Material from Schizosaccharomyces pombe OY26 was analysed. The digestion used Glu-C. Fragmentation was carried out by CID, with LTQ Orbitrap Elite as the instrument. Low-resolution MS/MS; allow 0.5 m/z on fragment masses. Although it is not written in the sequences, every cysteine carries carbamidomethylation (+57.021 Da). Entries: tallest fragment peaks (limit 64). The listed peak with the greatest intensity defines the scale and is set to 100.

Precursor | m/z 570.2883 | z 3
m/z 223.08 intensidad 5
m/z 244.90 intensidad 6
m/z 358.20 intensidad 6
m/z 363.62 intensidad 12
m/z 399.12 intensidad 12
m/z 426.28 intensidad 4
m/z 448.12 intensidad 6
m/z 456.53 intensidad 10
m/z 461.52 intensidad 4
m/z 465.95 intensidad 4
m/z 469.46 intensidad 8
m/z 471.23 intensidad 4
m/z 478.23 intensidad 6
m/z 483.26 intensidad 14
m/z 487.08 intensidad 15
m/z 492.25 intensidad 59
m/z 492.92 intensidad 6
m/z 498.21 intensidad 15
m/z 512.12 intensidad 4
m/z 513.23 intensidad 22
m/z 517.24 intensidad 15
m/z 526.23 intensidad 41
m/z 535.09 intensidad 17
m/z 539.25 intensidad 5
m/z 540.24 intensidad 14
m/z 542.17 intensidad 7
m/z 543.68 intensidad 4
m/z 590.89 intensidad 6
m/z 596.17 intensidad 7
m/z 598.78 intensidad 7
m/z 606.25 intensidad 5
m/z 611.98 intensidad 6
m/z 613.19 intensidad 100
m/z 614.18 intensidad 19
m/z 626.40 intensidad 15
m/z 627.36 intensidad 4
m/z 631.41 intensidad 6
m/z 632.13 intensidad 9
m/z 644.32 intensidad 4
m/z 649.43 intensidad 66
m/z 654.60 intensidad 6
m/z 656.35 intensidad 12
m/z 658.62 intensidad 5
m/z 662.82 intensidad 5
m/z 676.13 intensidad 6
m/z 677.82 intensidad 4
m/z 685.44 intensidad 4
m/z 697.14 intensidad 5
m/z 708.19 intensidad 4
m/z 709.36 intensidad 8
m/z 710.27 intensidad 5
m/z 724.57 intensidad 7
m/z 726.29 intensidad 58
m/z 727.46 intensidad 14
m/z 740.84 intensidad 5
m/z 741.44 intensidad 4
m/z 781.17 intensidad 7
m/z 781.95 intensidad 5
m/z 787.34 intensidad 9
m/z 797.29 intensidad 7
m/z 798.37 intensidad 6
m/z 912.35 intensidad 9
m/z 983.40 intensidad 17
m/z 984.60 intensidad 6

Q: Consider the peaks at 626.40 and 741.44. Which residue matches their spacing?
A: The step is 115.04; aspartate (D) has residue mass 115.03 and matches it.

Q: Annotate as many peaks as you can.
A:
399.12 y3 +HNE
498.21 y4 +V
613.19 y5 +D
726.29 y6 +I
363.62 y6++
797.29 y7 +A
542.17 y10++ +DGN
598.78 y11++ +I
513.23 b5
626.40 b6 +I
741.44 b7 +D
912.35 b9 +GN
983.40 b10 +A
492.25 b10++
606.25 b12++ +ID
656.35 b13++ +V
596.17 y5-NH3
709.36 y6-NH3
456.53 y8++ or b9++
483.26 b10-H2O++ or b14+++
540.24 b11-NH3++ or b11-H2O++
614.18 y5 isotope
627.36 b6 isotope
727.46 y6 isotope
984.60 b10 isotope

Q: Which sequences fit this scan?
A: DGKLVIDGNAIDVHNE - very high

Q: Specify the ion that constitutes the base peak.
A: That peak, m/z 613.19, is y5: the last 5 residues (DVHNE), charge 1+.

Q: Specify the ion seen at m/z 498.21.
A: The identity of the m/z 498.21 peak is y4: the last 4 residues (VHNE), charge 1+.